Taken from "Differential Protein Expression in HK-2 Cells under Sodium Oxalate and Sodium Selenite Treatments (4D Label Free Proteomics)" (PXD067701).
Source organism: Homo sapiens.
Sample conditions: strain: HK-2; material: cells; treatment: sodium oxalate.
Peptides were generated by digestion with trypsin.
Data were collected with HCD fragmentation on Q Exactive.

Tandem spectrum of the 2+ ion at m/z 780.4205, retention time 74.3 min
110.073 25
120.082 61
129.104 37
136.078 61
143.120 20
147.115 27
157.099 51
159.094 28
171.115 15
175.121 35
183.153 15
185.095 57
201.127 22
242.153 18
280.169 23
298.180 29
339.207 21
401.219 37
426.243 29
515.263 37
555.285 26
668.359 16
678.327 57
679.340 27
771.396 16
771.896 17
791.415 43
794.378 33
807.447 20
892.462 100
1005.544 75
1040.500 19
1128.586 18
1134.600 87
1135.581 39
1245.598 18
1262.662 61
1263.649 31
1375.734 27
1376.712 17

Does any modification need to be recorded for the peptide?
No, none to report.

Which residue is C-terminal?
R = arginine.

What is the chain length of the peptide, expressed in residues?
The peptide is 13 residues long.

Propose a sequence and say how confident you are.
{"SPLQELTLYNPER": "99%"}

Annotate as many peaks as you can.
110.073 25 n/a
120.082 61 n/a
129.104 37 n/a
136.078 61 imm(Y)
143.120 20 n/a
147.115 27 n/a
157.099 51 a2+
159.094 28 n/a
171.115 15 n/a
175.121 35 y1+
183.153 15 n/a
185.095 57 b2+
201.127 22 n/a
242.153 18 internal-LQ
280.169 23 b3-H2O+
298.180 29 b3+
339.207 21 internal-PLQ
401.219 37 y3+
426.243 29 b4+
515.263 37 y4+
555.285 26 b5+
668.359 16 n/a
678.327 57 y5+
679.340 27 n/a
771.396 16 n/a
771.896 17 precursor-NH3++
791.415 43 y6+
794.378 33 n/a
807.447 20 n/a
892.462 100 y7+
1005.544 75 y8+
1040.500 19 n/a
1128.586 18 n/a
1134.600 87 y9+
1135.581 39 n/a
1245.598 18 n/a
1262.662 61 y10+
1263.649 31 n/a
1375.734 27 y11+
1376.712 17 n/a

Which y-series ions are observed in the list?
y1, y3, y4, y5, y6, y7, y8, y9, y10 and y11.

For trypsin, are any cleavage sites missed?
Missed sites: 0.

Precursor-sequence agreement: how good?
Against the calculated m/z of 780.4068, the error is +17.5 ppm.